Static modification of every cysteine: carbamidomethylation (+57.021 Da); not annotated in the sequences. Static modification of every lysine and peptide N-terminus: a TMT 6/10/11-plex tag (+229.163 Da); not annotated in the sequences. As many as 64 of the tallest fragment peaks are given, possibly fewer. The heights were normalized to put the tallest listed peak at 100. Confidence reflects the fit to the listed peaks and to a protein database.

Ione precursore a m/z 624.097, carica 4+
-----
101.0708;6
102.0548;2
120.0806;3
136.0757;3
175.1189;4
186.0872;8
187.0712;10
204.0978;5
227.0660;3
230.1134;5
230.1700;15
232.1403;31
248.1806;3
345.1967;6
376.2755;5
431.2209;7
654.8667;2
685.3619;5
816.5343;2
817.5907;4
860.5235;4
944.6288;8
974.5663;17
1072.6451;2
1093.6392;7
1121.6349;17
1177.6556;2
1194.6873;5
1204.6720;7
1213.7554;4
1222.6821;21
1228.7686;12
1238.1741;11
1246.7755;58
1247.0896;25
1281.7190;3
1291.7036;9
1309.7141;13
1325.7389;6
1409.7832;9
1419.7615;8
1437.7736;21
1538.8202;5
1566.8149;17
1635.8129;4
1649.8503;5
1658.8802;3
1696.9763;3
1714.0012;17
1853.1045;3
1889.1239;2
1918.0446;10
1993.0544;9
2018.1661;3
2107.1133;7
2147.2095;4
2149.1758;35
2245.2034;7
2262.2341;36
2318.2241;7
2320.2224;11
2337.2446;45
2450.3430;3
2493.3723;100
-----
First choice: DKRPEGYNLKEEDGR
Probability: 0.80
Alternatives: DKRPEGYNLKDEEGR, probability 0.15
Another sequence also explains some of the peaks.
Fragment ions for the first candidate: y1 = 175.1189; y2 = 232.1403; y12 = 1635.8129; y14 = 2149.1758; b1 = 345.1967; b10 = 1889.1239; b11 = 2018.1661; b12 = 2147.2095; b13 = 2262.2341; b13-17 = 2245.2034; prec = 2493.3723; Imm-E = 102.0548; Imm-Y = 136.0757; cleaved tag = 230.1700

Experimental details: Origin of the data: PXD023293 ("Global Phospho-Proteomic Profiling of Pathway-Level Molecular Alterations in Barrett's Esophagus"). Source organism: Homo sapiens. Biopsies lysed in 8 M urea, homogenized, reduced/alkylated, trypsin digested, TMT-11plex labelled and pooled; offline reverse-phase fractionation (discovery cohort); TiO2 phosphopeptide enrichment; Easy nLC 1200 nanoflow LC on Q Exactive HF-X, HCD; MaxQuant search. The digestion used trypsin. Tandem mass spectra were obtained on Q Exactive HF-X. These are deconvoluted peaks, so an ion of higher charge, the precursor included, can appear at its 1+ m/z.